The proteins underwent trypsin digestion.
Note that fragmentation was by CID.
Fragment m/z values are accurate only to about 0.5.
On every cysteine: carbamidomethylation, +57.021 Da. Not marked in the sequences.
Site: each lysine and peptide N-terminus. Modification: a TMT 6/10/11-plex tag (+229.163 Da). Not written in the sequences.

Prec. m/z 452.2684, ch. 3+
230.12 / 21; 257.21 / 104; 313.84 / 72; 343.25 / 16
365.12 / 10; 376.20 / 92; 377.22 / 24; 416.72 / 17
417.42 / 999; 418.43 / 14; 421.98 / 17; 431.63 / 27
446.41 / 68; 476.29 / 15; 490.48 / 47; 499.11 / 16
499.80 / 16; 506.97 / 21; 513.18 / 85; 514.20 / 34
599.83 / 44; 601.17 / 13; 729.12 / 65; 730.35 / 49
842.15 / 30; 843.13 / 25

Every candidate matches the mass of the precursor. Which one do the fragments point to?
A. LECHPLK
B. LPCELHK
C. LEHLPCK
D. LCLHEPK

B, peptide LPCELHK. Totals of matched b and y ions: 4 for A, 9 for B, 4 for C and 5 for D.

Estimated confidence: 0.95
Peak identities: 257.21 [y(2) 2+], 313.84 [y(3) 2+], 376.20 [y(1)], 377.22 [y(1) isotope], 446.41 [precursor-H2O 3+], 490.48 [b(6) 2+], 506.97 [y(6) 2+], 513.18 [y(2)], 514.20 [y(2) isotope], 729.12 [b(4)], 842.15 [b(5)]